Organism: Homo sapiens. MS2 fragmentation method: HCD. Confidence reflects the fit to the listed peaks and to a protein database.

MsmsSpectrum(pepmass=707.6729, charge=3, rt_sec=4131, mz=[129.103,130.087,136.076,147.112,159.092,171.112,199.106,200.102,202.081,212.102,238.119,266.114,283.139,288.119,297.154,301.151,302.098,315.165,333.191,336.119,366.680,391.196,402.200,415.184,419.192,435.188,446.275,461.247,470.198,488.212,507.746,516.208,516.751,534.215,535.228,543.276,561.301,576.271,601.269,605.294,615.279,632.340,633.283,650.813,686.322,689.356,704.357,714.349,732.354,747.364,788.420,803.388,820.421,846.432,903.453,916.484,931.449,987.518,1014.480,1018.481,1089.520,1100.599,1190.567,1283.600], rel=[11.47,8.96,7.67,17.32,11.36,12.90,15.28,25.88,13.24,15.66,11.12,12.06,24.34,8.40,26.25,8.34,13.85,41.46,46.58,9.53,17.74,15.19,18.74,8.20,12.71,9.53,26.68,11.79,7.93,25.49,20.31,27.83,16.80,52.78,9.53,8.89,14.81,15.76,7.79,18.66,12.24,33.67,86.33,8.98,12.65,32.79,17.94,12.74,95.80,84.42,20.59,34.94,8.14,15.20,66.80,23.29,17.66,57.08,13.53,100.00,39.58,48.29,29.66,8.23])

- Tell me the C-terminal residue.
  Lysine, symbol K.

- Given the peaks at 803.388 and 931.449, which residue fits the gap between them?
  Gap 128.061: glutamine (Q), residue mass 128.059.

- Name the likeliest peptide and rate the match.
  PTGYDVVAQTADGVDADLWK
Estimated confidence: secure

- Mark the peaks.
  129.103 y1-H2O, 130.087 y1-NH3, 136.076 imm. Y, 147.112 y1, 159.092 imm. W, 171.112 a2, 199.106 b2, 200.102 internal-AQ, 238.119 b3-H2O, 283.139 internal-AQT-H2O, 288.119 internal-TAD, 301.151 internal-AQT, 302.098 internal-DAD, 333.191 y2, 336.119 internal-GYD, 391.196 a4, 415.184 internal-DADL, 419.192 b4, 435.188 internal-GYDV, 446.275 y3, 516.208 b5-H2O, 534.215 b5, 561.301 y4, 605.294 a6, 615.279 b6-H2O, 632.340 y5, 633.283 b6, 650.813 y12-H2O^2, 686.322 y13-H2O^2, 704.357 a7, 714.349 b7-H2O, 732.354 b7, 747.364 y6, 803.388 b8, 846.432 y7, 903.453 y8, 931.449 b9, 1014.480 b10-H2O, 1018.481 y9, 1089.520 y10, 1190.567 y11